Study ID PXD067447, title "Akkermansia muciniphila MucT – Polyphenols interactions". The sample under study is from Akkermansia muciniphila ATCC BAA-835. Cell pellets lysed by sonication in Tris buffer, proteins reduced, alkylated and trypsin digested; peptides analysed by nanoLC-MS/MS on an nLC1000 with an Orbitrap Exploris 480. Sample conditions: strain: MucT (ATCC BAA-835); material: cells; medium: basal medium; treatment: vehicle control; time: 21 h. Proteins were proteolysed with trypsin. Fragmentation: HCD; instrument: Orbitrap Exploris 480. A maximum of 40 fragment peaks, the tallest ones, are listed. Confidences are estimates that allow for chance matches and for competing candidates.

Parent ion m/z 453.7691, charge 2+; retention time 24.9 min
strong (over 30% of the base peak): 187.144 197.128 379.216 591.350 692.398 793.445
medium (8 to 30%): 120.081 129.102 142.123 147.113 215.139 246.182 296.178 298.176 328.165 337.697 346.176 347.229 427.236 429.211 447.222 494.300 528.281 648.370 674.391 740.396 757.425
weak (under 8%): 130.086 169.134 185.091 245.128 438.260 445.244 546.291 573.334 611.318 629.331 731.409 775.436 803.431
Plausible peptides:
1) ITTPFTVK - 0.99
Mods: none; Theoretical neutral mass: 905.5222 Da; Precursor error: +1.6 ppm; Cleavages seen: 7 of 7; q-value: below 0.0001; Protein match: Lipoprotein (Amuc_1486, B2UL35); Protein's organism: Akkermansia muciniphila; Neutral mass: 905.524 Da; Stretches of unproven order: none
Ions assigned:
m/z 591.350: y5+
m/z 692.398: y6+
m/z 793.445: y7+
m/z 187.144: a2+
m/z 197.128: b2-H2O+
m/z 215.139: b2+
m/z 129.102: y1-H2O+
m/z 347.229: y3+
m/z 346.176: internal-TPF
m/z 296.178: y5++
m/z 328.165: internal-TPF-H2O
m/z 494.300: y4+
m/z 147.113: y1+
m/z 337.697: y6-H2O++
m/z 298.176: b3-H2O+
m/z 674.391: y6-H2O+
m/z 246.182: y2+
m/z 447.222: internal-TTPF
m/z 120.081: imm(F)
m/z 245.128: internal-PF
m/z 573.334: y5-H2O+
m/z 445.244: internal-PFTV
m/z 775.436: y7-H2O+
m/z 130.086: y1-NH3+